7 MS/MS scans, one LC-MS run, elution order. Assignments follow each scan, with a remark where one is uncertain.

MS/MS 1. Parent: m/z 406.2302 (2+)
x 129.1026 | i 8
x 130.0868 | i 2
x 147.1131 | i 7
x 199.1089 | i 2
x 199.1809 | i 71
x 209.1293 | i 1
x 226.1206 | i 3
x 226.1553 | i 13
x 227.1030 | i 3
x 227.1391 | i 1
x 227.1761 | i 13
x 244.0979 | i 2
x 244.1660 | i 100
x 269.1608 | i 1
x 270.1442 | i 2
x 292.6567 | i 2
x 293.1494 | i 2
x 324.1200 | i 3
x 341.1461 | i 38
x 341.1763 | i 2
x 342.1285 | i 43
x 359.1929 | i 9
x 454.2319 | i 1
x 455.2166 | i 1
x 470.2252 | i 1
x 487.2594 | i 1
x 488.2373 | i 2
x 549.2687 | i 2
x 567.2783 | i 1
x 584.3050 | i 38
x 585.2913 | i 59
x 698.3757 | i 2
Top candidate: LLPQ(deam)DPK (firm)
Calculated monoisotopic mass: 810.4487 Da; Precursor error: -3.5 ppm; Cleavages seen: 6 of 6; Taxon: Homo sapiens; Observed mass: 810.446 Da
Assigned peaks: 129.1026 y1-H2O+, 130.0868 y1-NH3+, 147.1131 y1+, 199.1089 internal-PQ(deam)-CO, 199.1809 a2+, 226.1553 y2-H2O+, 227.1030 internal-PQ(deam), 227.1391 y2-NH3+, 227.1761 b2+, 244.1660 y2+, 293.1494 y5++, 342.1285 internal-PQ(deam)D, 359.1929 y3+, 455.2166 internal-LPQ(deam)D, 470.2252 y4-H2O+, 488.2373 y4+, 567.2783 y5-H2O+, 585.2913 y5+, 698.3757 y6+

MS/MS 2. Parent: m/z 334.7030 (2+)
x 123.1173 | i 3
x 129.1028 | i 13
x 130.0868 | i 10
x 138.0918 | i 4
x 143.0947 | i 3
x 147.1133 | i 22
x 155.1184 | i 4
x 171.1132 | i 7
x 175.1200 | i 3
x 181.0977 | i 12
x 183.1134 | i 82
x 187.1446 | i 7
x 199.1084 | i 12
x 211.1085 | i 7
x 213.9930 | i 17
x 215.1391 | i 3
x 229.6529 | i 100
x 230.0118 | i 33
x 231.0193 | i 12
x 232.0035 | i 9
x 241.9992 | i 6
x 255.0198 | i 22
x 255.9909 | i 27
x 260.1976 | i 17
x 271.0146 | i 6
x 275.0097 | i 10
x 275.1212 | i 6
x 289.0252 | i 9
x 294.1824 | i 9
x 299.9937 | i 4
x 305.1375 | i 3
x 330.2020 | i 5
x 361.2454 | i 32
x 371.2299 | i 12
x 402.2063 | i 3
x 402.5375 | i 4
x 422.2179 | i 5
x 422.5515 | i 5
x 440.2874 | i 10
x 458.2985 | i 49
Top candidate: (pyro)-QVPTLK (good)
Calculated monoisotopic mass: 667.3905 Da; Precursor error: +1.5 ppm; Cleavages seen: 4 of 5; Observed mass: 667.391 Da
Assigned peaks: 129.1028 y1-H2O+, 130.0868 y1-NH3+, 147.1133 y1+, 171.1132 internal-PT-CO, 181.0977 internal-PT-H2O, 183.1134 a2+, 187.1446 internal-TL-CO, 199.1084 internal-PT, 211.1085 b2+, 215.1391 internal-TL, 229.6529 y4++, 260.1976 y2+, 361.2454 y3+, 440.2874 y4-H2O+, 458.2985 y4+

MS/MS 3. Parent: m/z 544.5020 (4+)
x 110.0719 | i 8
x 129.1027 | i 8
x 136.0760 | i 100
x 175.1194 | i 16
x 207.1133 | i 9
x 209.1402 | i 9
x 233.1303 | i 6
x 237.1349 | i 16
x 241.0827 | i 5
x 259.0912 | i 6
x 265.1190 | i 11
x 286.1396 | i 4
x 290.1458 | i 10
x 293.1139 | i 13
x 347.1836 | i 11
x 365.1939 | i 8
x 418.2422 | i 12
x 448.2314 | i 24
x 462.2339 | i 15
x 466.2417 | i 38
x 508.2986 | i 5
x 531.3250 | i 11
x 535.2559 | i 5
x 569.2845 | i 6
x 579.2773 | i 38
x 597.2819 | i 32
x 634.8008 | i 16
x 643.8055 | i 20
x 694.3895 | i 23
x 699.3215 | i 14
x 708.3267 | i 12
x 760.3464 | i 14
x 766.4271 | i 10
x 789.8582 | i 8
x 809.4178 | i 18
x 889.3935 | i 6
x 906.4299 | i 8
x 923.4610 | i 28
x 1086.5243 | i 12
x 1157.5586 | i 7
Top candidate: HVQTMYEEAYNDYLKDR (firm)
Calculated monoisotopic mass: 2173.9739 Da; Precursor error: +2.3 ppm; Cleavages seen: 15 of 16; Taxon: Homo sapiens; Observed mass: 2173.979 Da
Assigned peaks: 110.0719 imm H, 136.0760 imm Y, 175.1194 y1+, 209.1402 a2+, 237.1349 b2+, 241.0827 internal-EE-H2O, 259.0912 internal-EE, 265.1190 internal-YE-CO, 290.1458 y2+, 293.1139 internal-YE, 347.1836 b3-H2O+, 365.1939 b3+, 418.2422 y3+, 448.2314 b4-H2O+, 462.2339 y7++, 466.2417 b4+, 531.3250 y4+, 535.2559 y8-NH3++, 569.2845 a5+, 597.2819 b5+, 634.8008 y10-H2O++, 643.8055 y10++, 694.3895 y5+, 699.3215 y11-H2O++, 708.3267 y11++, 760.3464 b6+, 789.8582 y12++, 809.4178 y6+, 889.3935 b7+, 906.4299 y7-NH3+, 923.4610 y7+, 1086.5243 y8+, 1157.5586 y9+

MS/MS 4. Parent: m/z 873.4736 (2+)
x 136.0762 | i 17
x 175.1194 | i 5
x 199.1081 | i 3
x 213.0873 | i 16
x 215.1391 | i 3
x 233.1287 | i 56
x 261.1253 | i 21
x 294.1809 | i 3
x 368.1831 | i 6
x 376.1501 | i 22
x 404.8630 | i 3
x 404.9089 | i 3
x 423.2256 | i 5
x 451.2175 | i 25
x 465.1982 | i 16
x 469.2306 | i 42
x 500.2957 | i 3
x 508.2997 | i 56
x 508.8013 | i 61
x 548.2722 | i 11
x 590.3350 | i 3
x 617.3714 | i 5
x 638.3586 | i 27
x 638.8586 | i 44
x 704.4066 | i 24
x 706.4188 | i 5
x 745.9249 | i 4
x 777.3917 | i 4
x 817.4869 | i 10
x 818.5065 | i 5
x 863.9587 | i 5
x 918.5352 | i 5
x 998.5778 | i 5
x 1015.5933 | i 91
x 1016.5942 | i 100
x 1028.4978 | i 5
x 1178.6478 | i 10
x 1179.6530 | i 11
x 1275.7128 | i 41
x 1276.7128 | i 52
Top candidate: (ac)-VDLTPYPTISSINKR (firm)
Calculated monoisotopic mass: 1744.9360 Da; Precursor error: -1.9 ppm; Cleavages seen: 8 of 14; Taxon: Homo sapiens; Observed mass: 1744.933 Da
Assigned peaks: 136.0762 imm Y, 175.1194 y1+, 508.2997 y9++, 508.8013 y9++ 13C, 617.3714 y5+, 638.3586 y11++, 704.4066 y6+, 817.4869 y7+, 918.5352 y8+, 998.5778 y9-NH3+, 1015.5933 y9+, 1016.5942 y9+ 13C, 1178.6478 y10+, 1179.6530 y10+ 13C, 1275.7128 y11+, 1276.7128 y11+ 13C

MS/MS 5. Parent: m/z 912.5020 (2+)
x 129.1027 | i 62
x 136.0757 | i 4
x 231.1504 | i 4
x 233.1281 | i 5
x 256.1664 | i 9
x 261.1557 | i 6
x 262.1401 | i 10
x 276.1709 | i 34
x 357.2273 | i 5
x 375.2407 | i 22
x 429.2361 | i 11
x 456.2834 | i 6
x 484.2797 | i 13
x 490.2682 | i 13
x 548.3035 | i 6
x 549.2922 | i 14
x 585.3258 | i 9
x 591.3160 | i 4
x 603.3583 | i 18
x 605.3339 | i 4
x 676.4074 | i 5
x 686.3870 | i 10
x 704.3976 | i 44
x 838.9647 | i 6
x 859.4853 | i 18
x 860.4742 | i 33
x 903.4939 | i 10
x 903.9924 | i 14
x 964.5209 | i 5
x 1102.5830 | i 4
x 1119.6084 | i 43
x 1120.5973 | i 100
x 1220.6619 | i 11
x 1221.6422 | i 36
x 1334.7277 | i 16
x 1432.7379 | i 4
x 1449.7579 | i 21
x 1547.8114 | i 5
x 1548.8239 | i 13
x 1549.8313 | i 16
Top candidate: FKVDLTPYPTISSIN(deam)K (good)
Calculated monoisotopic mass: 1822.9717 Da; Precursor error: +9.7 ppm; Cleavages seen: 10 of 15; Taxon: Homo sapiens; Observed mass: 1822.989 Da
Assigned peaks: 129.1027 y1-H2O+, 136.0757 imm Y, 262.1401 y2+, 276.1709 b2+, 357.2273 b3-H2O+, 375.2407 b3+, 429.2361 internal-VDLT, 456.2834 internal-KVDL, 490.2682 b4+, 549.2922 y5+, 603.3583 b5+, 676.4074 a6+, 686.3870 b6-H2O+, 704.3976 b6+, 838.9647 y15++, 860.4742 y8+, 903.4939 precursor-H2O++, 903.9924 precursor-NH3++, 964.5209 b8+, 1102.5830 y10-H2O+, 1120.5973 y10+, 1221.6422 y11+, 1334.7277 y12+, 1432.7379 b13-NH3+, 1449.7579 b13+, 1548.8239 y14+, 1549.8313 y14+ 13C

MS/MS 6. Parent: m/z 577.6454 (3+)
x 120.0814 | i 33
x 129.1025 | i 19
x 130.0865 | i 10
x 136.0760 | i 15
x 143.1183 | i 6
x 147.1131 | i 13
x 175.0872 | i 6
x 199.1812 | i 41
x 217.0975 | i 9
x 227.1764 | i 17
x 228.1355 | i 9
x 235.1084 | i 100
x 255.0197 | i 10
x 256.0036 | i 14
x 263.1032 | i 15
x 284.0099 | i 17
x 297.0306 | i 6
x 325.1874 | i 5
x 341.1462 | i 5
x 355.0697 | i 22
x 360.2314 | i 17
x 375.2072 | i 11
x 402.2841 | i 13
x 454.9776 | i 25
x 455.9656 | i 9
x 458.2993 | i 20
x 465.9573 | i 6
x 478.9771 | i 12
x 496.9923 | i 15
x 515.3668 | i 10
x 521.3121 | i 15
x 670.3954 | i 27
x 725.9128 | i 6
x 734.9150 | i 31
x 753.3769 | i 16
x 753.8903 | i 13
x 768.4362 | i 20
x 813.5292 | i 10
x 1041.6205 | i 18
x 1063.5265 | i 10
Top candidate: DFQ(deam)ALNPMKQVPTLK (fair); alternatively DFQALN(deam)PMKQVPTLK (speculative)
The fragments leave the site open.
Taxon: Homo sapiens; Observed mass: 1729.914 Da
Assigned peaks (best match): 120.0814 imm F, 129.1025 y1-H2O+, 130.0865 y1-NH3+, 147.1131 y1+, 228.1355 internal-LN, 235.1084 a2+, 263.1032 b2+, 325.1874 internal-LNP, 458.2993 y4+, 521.3121 y9++, 670.3954 y12++, 725.9128 y13-H2O++, 734.9150 y13++, 813.5292 y7+, 1041.6205 y9+

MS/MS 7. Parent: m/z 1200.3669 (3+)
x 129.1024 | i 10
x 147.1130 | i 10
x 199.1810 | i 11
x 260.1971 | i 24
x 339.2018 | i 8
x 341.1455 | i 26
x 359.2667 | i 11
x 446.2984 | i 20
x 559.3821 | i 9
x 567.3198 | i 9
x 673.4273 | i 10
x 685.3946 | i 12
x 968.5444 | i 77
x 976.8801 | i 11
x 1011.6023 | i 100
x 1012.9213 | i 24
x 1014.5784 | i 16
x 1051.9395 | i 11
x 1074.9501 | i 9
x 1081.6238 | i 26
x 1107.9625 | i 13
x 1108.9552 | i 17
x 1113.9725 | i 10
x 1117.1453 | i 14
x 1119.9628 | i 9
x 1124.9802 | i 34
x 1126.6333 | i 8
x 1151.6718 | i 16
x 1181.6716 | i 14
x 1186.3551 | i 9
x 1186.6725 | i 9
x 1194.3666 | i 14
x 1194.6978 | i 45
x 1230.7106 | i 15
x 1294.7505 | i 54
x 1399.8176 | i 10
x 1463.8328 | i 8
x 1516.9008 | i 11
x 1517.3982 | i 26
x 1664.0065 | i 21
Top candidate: LLPQDPKKRASVRMISDLIAGGIQPLQNLSVLK (good)
Calculated monoisotopic mass: 3598.0756 Da; Precursor error: +0.9 ppm; Cleavages seen: 14 of 32; Taxon: Homo sapiens; Observed mass: 3598.079 Da
Assigned peaks: 129.1024 y1-H2O+, 147.1130 y1+, 199.1810 a2+, 260.1971 y2+, 339.2018 internal-LPQ, 341.1455 internal-PQD, 359.2667 y3+, 446.2984 y4+, 559.3821 y5+, 567.3198 b5+, 673.4273 y6+, 968.5444 b17++, 1011.6023 y9+, 1081.6238 b19++, 1117.1453 b20++, 1124.9802 y31+++, 1194.3666 precursor-H2O+++, 1194.6978 precursor-NH3+++, 1230.7106 b23++, 1294.7505 b24++, 1399.8176 b26++, 1463.8328 b27++, 1516.9008 y28++, 1517.3982 y28++ 13C, 1664.0065 y16+

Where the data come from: Sampled organism(s): Homo sapiens. The proteins had been digested by trypsin. Tandem mass spectra were obtained by HCD.